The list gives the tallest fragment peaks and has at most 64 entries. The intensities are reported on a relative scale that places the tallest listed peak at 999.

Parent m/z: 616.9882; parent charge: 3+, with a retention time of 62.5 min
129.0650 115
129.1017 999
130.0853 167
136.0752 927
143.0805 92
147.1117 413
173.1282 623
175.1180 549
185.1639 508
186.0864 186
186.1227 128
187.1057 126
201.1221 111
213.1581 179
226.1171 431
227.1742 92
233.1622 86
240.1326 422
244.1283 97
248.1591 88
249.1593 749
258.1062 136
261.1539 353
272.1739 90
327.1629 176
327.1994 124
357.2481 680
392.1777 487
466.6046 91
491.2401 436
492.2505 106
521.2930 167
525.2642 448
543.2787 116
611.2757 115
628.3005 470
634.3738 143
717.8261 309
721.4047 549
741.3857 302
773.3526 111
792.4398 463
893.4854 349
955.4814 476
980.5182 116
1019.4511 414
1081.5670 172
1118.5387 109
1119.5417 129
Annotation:
ion	m/z
y1	147.1117
y2	248.1591
y5	521.2930
y6	634.3738
y7	721.4047
y8	792.4398
y9	893.4854
y10	980.5182
y11	1081.5670
b5	543.2787
y1-H2O	129.1017
y1-NH3	130.0853
b2-H2O	240.1326
b3-H2O	327.1629
b5-H2O	525.2642
Candidate sequences:
1. EKSPTPQTSTASLSSVTK, confident
Mods: none
Molecular formula: C77H133N21O31
Intensity explained: 32%
Bond coverage: 10 of 17
Source protein: Polyphosphatidylinositol phosphatase INP53 (INP53, Q12271)
Location: 984-1001
Species: Saccharomyces cerevisiae
Observed mass: 1847.943 Da
Residues whose order the peaks leave open: E1-T5, P6-Q7, S14-V16

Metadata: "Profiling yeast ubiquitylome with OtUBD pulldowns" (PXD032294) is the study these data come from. The biological material was derived from Saccharomyces cerevisiae. Conditions of this sample: material: whole cell lysate, affinity pulldown eluate; medium: YPD; time: mid-exponential phase. The digest was prepared with trypsin. Measured on Q Exactive.